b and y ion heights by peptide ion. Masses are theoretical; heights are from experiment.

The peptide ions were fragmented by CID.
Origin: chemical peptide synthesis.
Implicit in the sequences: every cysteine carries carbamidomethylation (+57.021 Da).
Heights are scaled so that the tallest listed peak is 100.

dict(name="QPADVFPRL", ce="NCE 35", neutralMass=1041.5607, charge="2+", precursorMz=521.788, ions=[(226.119, 1, "b2"), (266.666, 1, "y4++"), (288.203, 5, "y2"), (297.156, 1, "b3"), (316.200, 1, "y5++"), (385.256, 73, "y3"), (409.232, 7, "y7++"), (412.183, 2, "b4"), (456.240, 19, "b8++"), (457.758, 2, "y8++"), (511.251, 1, "b5"), (532.324, 100, "y4"), (631.393, 14, "y5"), (658.320, 1, "b6"), (746.420, 4, "y6"), (755.372, 1, "b7"), (817.457, 7, "y7"), (911.473, 2, "b8"), (914.509, 1, "y8")])

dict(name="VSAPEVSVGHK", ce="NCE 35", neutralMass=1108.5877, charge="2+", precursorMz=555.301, ions=[(187.108, 2, "b2"), (258.145, 2, "b3"), (284.172, 1, "y2"), (341.193, 3, "y3"), (355.198, 1, "b4"), (378.206, 1, "y7++"), (426.732, 100, "y8++"), (440.262, 3, "y4"), (462.251, 88, "y9++"), (482.248, 1, "b10++"), (484.240, 2, "b5"), (505.767, 20, "y10++"), (527.294, 9, "y5"), (583.309, 1, "b6"), (626.362, 7, "y6"), (670.341, 1, "b7"), (755.405, 4, "y7"), (769.409, 1, "b8"), (826.430, 1, "b9"), (852.457, 56, "y8"), (923.495, 8, "y9"), (963.489, 3, "b10"), (1010.527, 3, "y10")])

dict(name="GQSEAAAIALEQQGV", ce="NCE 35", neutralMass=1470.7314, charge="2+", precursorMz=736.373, ions=[(273.119, 1, "b3"), (303.166, 8, "y3"), (402.162, 4, "b4"), (431.225, 19, "y4"), (473.199, 5, "b5"), (544.236, 33, "b6"), (560.267, 47, "y5"), (615.273, 40, "b7"), (673.352, 69, "y6"), (728.357, 57, "b8"), (744.389, 100, "y7"), (799.394, 59, "b9"), (857.473, 58, "y8"), (912.479, 70, "b10"), (928.510, 52, "y9"), (999.547, 17, "y10"), (1041.521, 29, "b11"), (1070.584, 11, "y11"), (1169.580, 8, "b12"), (1199.627, 2, "y12"), (1297.638, 5, "b13"), (1354.660, 1, "b14"), (1414.717, 1, "y14")])

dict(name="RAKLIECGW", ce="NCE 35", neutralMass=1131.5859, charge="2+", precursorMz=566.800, ions=[(205.097, 14, "y1"), (228.146, 6, "b2"), (235.166, 1, "b4++"), (262.119, 32, "y2"), (291.708, 1, "b5++"), (356.229, 22, "b6++"), (356.240, 22, "b3"), (422.149, 70, "y3"), (436.245, 37, "b7++"), (453.231, 1, "y7++"), (464.755, 34, "b8++"), (469.325, 34, "b4"), (551.192, 15, "y4"), (582.409, 88, "b5"), (664.276, 10, "y5"), (711.451, 100, "b6"), (777.360, 7, "y6"), (871.482, 12, "b7"), (905.455, 4, "y7"), (928.503, 18, "b8"), (976.492, 2, "y8")])

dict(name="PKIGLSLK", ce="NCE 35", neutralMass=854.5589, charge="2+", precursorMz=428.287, ions=[(147.113, 3, "y1"), (226.155, 30, "b2"), (255.176, 1, "b5++"), (259.171, 1, "y5++"), (260.197, 1, "y2"), (298.692, 1, "b6++"), (315.713, 1, "y6++"), (339.239, 14, "b3"), (347.229, 4, "y3"), (355.234, 1, "b7++"), (379.760, 15, "y7++"), (396.261, 1, "b4"), (460.313, 2, "y4"), (509.345, 4, "b5"), (517.334, 28, "y5"), (596.377, 2, "b6"), (630.419, 100, "y6"), (709.461, 11, "b7"), (758.513, 12, "y7")])

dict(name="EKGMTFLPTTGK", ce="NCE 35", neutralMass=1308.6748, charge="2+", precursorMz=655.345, ions=[(204.134, 3, "y2"), (258.145, 7, "b2"), (305.182, 6, "y3"), (308.687, 1, "y6++"), (315.166, 3, "b3"), (382.221, 1, "y7++"), (404.207, 1, "b7++"), (406.230, 4, "y4"), (446.207, 7, "b4"), (452.733, 1, "b8++"), (498.265, 1, "y9++"), (503.257, 100, "b9++"), (503.282, 100, "y5"), (526.776, 1, "y10++"), (547.254, 3, "b5"), (553.781, 1, "b10++"), (582.292, 4, "b11++"), (590.823, 27, "y11++"), (616.366, 43, "y6"), (694.323, 4, "b6"), (763.435, 50, "y7"), (807.407, 18, "b7"), (864.483, 70, "y8"), (904.460, 1, "b8"), (995.523, 13, "y9"), (1005.507, 2, "b9"), (1052.544, 89, "y10"), (1106.555, 3, "b10"), (1163.577, 3, "b11"), (1180.639, 1, "y11")])

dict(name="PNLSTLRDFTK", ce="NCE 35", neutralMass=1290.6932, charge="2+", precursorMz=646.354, ions=[(212.103, 36, "b2"), (248.160, 12, "y2"), (325.187, 28, "b3"), (333.682, 2, "y5++"), (390.224, 6, "y6++"), (391.730, 6, "b7++"), (395.229, 62, "y3"), (412.219, 8, "b4"), (440.748, 4, "y7++"), (449.243, 4, "b8++"), (484.264, 3, "y8++"), (510.256, 20, "y4"), (513.267, 11, "b5"), (522.777, 14, "b9++"), (540.806, 35, "y9++"), (573.301, 27, "b10++"), (597.828, 42, "y10++"), (626.351, 13, "b6"), (666.357, 23, "y5"), (779.441, 26, "y6"), (782.452, 22, "b7"), (880.489, 41, "y7"), (897.479, 100, "b8"), (967.521, 85, "y8"), (1044.547, 31, "b9"), (1080.605, 49, "y9"), (1145.595, 51, "b10"), (1194.648, 10, "y10")])

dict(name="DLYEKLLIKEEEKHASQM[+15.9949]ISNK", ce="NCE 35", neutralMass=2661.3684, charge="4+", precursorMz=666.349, ions=[(229.118, 13, "b2"), (231.140, 4, "y4++"), (261.156, 8, "y2"), (325.163, 4, "b5++"), (344.503, 5, "y9+++"), (348.188, 12, "y3"), (368.687, 4, "y6++"), (381.705, 4, "b6++"), (387.201, 4, "y10+++"), (392.182, 6, "b3"), (412.203, 4, "y7++"), (430.215, 7, "y11+++"), (438.247, 10, "b7++"), (447.721, 9, "y8++"), (461.272, 11, "y4"), (473.230, 2, "y12+++"), (501.936, 12, "b12+++"), (516.244, 52, "y13+++"), (516.251, 52, "y9++"), (521.224, 16, "b4"), (544.635, 12, "b13+++"), (558.942, 38, "y14+++"), (580.298, 58, "y10++"), (590.321, 31, "b14+++"), (596.637, 26, "y15+++"), (608.307, 35, "y5"), (623.358, 45, "b10++"), (634.331, 42, "y16+++"), (643.011, 18, "b16+++"), (644.819, 60, "y11++"), (649.319, 52, "b5"), (672.026, 13, "y17+++"), (685.697, 16, "b17+++"), (709.341, 29, "y12++"), (714.724, 55, "y18+++"), (736.366, 35, "y6"), (752.401, 49, "b12++"), (757.739, 50, "y19+++"), (762.403, 33, "b6"), (773.862, 48, "y13++"), (801.414, 48, "b20+++"), (812.093, 100, "y20+++"), (816.448, 51, "b13++"), (823.398, 39, "y7"), (837.909, 45, "y14++"), (839.428, 46, "b21+++"), (849.788, 23, "y21+++"), (875.487, 38, "b7"), (884.978, 22, "b14++"), (894.435, 39, "y8"), (894.451, 39, "y15++"), (920.496, 11, "b15++"), (950.993, 17, "y16++"), (964.012, 4, "b16++"), (988.571, 23, "b8"), (1007.536, 11, "y17++"), (1031.494, 13, "y9"), (1071.583, 24, "y18++"), (1101.559, 2, "b18++"), (1116.666, 4, "b9"), (1136.104, 3, "y19++"), (1159.589, 3, "y10"), (1201.617, 2, "b20++"), (1217.636, 1, "y20++"), (1245.709, 1, "b10"), (1288.631, 1, "y11"), (1374.751, 1, "b11"), (1417.674, 1, "y12"), (1503.794, 1, "b12"), (1546.717, 1, "y13")])

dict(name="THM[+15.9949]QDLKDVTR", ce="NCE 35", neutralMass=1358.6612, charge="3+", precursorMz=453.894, ions=[(175.119, 2, "y1"), (188.121, 1, "y3++"), (193.578, 1, "b3++"), (239.114, 13, "b2"), (276.167, 3, "y2"), (309.682, 10, "y5++"), (315.121, 1, "b5++"), (366.224, 100, "y6++"), (371.663, 2, "b6++"), (375.235, 7, "y3"), (386.149, 3, "b3"), (423.738, 4, "y7++"), (435.711, 5, "b7++"), (487.767, 2, "y8++"), (490.262, 39, "y4"), (493.224, 4, "b8++"), (514.208, 1, "b4"), (542.758, 2, "b9++"), (561.285, 32, "y9++"), (593.282, 1, "b10++"), (618.357, 6, "y5"), (629.235, 51, "b5"), (731.441, 1, "y6"), (742.319, 6, "b6"), (846.468, 1, "y7"), (870.414, 1, "b7"), (1084.509, 1, "b9")])

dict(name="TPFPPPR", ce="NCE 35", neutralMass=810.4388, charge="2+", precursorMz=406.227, ions=[(175.119, 2, "y1"), (199.108, 11, "b2"), (233.642, 16, "y4++"), (272.172, 1, "y2"), (307.176, 100, "y5++"), (346.176, 43, "b3"), (355.703, 20, "y6++"), (369.224, 39, "y3"), (443.229, 2, "b4"), (466.277, 95, "y4"), (540.282, 1, "b5"), (613.346, 33, "y5"), (637.334, 1, "b6"), (710.398, 1, "y6")])

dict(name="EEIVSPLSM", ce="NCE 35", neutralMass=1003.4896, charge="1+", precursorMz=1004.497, ions=[(350.174, 1, "y3"), (372.177, 2, "b3"), (447.227, 100, "y4"), (471.245, 2, "b4"), (534.259, 58, "y5"), (558.277, 11, "b5"), (633.328, 16, "y6"), (655.330, 4, "b6"), (746.412, 10, "y7"), (768.414, 30, "b7"), (855.446, 52, "b8"), (875.454, 1, "y8")])

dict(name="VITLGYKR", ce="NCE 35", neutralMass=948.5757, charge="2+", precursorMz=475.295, ions=[(175.119, 6, "y1"), (213.160, 17, "b2"), (262.153, 2, "y4++"), (303.214, 3, "y2"), (314.207, 13, "b3"), (318.695, 3, "y5++"), (369.219, 98, "y6++"), (388.239, 2, "b7++"), (425.761, 29, "y7++"), (427.292, 5, "b4"), (466.277, 100, "y3"), (484.313, 2, "b5"), (523.299, 49, "y4"), (636.383, 25, "y5"), (647.376, 3, "b6"), (737.430, 100, "y6"), (775.471, 2, "b7"), (850.515, 2, "y7")])